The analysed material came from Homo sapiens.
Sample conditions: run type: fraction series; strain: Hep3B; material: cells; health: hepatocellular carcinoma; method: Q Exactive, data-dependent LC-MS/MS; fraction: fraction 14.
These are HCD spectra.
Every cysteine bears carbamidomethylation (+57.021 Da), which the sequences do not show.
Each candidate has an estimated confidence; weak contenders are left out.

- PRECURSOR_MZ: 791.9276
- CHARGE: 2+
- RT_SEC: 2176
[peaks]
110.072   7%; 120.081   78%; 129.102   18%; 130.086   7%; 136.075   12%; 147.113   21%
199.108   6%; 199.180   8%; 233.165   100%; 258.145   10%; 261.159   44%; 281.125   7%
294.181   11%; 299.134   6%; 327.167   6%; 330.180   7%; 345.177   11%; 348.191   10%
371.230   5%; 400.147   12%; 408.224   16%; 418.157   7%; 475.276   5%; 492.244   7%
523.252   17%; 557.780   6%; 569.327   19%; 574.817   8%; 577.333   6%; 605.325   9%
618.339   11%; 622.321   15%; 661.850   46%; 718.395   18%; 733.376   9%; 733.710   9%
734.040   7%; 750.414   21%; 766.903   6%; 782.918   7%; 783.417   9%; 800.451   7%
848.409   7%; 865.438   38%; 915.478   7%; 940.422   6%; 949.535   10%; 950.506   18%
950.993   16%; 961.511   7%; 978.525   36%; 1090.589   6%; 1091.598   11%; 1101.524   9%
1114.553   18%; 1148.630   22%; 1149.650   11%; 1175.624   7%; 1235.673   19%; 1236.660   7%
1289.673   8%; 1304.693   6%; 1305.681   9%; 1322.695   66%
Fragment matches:
- 233.165: a2
- 120.081: F immonium
- 1322.695: y12
- 661.850: y12^2+
- 261.159: b2
- 865.438: y7
- 978.525: y8
- 1148.630: y10
- 147.113: y1
- 750.414: y6
- 1235.673: y11
- 718.395: y13^2+
- 129.102: y1-H2O
- 523.252: y4
- 408.224: y3
- 622.321: y5
- 294.181: y2
- 1091.598: y9
- 618.339: y11^2+
- 345.177: internal LSSG
- 258.145: internal SGL
- 348.191: b3
- 605.325: b6
- 783.417: precursor-NH3^2+
- 1289.673: b12
- 574.817: y10^2+
- 782.918: precursor-H2O^2+
- 848.409: y7-NH3
- 492.244: b5
- 130.086: y1-NH3
- 1175.624: b11
- 330.180: b3-H2O
- 577.333: a6
- 1304.693: y12-H2O
- 371.230: internal SGLI
Peptide: FLSSGLIDKVDNFK, 0.99
Mods: none
Chemical formula: C73H115N17O22
Calculated monoisotopic mass: 1581.8403 Da
Matched intensity: 74%
Cleavages seen: 13 of 13
Source protein: Transmembrane protein 43 (TMEM43, Q9BTV4)
Position in protein: 191-204
Protein's organism: Homo sapiens
Neutral mass: 1581.841 Da
Stretches of unproven order: none